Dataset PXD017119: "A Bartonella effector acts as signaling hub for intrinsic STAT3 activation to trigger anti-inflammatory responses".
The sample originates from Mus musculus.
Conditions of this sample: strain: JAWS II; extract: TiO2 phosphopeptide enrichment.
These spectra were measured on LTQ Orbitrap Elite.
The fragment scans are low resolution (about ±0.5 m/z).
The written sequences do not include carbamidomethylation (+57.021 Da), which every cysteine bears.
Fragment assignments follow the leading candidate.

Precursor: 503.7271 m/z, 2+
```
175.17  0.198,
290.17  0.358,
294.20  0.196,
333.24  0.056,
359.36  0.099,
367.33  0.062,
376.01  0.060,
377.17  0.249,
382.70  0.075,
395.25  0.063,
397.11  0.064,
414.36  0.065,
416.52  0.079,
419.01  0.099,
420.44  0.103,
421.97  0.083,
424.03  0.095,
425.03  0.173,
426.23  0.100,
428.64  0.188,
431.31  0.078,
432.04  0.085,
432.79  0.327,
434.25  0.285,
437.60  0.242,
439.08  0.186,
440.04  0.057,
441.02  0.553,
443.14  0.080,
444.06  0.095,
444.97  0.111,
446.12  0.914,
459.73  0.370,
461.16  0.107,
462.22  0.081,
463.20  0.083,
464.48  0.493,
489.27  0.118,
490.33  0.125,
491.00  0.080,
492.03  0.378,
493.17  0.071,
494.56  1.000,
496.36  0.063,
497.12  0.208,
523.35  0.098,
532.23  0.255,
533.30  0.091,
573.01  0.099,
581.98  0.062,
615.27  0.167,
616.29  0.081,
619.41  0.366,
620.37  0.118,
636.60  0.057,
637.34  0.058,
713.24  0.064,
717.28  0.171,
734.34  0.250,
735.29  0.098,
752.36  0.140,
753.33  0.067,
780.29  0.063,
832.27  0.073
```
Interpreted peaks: 175.17 -> y1 | 290.17 -> y2 | 532.23 -> y4 | 713.24 -> y5 | 294.20 -> b2 | 717.28 -> b5 | 359.36 -> b5^2+ | 615.27 -> y5-98 | 752.36 -> y6-98 | 377.17 -> b3-98 | 490.33 -> b4-98 | 619.41 -> b5-98 | 734.34 -> b6-98 | 494.56 -> precursor-18^2+ | 533.30 -> y4 isotope | 616.29 -> y5-98 isotope | 620.37 -> b5-98 isotope | 735.29 -> b6-98 isotope | 753.33 -> y6-98 isotope
Match: RHT(ph)LEDR
Posterior probability: 0.90
Other possibilities: n/a
PTMs: phosphorylation on T3
Calculated mass: 1005.4393 Da
Share of listed intensity explained: 37%
Cleavages seen: 4 of 6
Observed mass: 1005.440 Da